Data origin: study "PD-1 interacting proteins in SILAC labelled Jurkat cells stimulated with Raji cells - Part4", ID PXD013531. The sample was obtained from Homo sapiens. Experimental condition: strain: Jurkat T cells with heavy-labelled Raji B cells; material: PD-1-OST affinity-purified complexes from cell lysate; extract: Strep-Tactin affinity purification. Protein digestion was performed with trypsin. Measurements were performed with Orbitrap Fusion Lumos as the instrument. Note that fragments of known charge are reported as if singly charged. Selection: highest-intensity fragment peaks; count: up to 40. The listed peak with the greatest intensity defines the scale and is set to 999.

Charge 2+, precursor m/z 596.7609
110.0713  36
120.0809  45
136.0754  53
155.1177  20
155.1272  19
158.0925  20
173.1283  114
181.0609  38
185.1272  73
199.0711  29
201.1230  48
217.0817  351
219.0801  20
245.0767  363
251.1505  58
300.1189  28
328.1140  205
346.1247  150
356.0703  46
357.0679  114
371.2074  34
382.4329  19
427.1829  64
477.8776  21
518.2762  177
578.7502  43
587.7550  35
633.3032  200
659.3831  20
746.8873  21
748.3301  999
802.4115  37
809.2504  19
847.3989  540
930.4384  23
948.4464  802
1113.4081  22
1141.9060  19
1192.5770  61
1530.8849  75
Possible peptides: {"DETVDDFWR[Label:13C(6)15N(4)]": "99%"}
Mods: a heavy SILAC label on R9 | Molecular formula: C46[13C]6H71N9[15N]4O19 | Monoisotopic mass: 1191.5072 Da | Error: +0.1 ppm | Matched intensity: 83% | Protein: Receptor-type tyrosine-protein phosphatase C (PTPRC, P08575) | Location: 730-738 | Protein's organism: Homo sapiens | Measured neutral mass: 1191.507 Da | Order taken from the database: D1-E2
Peak annotations:
| m/z | ion |
|---|---|
| 748.33 | y5 |
| 948.45 | y7 |
| 847.40 | y6 |
| 245.08 | b2 |
| 217.08 | a2 |
| 328.11 | b3-H2O |
| 633.30 | y4 |
| 518.28 | y3 |
| 346.12 | b3 |
| 173.13 | int. TV-CO |
| 185.13 | y1 |
| 427.18 | b4-H2O |
| 201.12 | int. TV |
| 120.08 | imm F |
| 587.76 | precursor-H2O 2+ |
| 371.21 | y2 |
| 930.44 | y7-H2O |